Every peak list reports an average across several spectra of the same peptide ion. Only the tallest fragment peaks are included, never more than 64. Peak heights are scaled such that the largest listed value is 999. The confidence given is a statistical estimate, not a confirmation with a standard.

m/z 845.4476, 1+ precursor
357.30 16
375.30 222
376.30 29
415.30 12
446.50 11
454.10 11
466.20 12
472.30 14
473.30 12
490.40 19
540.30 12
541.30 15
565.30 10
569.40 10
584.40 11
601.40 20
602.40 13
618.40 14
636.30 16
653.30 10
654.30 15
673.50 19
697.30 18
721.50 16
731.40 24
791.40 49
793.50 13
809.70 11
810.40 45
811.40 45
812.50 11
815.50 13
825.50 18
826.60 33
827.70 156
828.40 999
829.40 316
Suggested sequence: NLQDSLR 99%
Modified residues: none
Calculated monoisotopic mass: 844.4403 Da
From protein: Chain length determinant protein (wzzB, P76372)
Order not fixed by the main ion series: L2-D4, S5-R7
Peaks accounted for: 375.30 -> y3 +SLR; 731.40 -> y6 +LQD; 827.70 -> prec-H2O; 828.40 -> prec-NH3; 376.30 -> y3 M+1

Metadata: Derived from Escherichia coli. Precursors were fragmented using CID. MS2 resolution: low (0.5 m/z tolerance).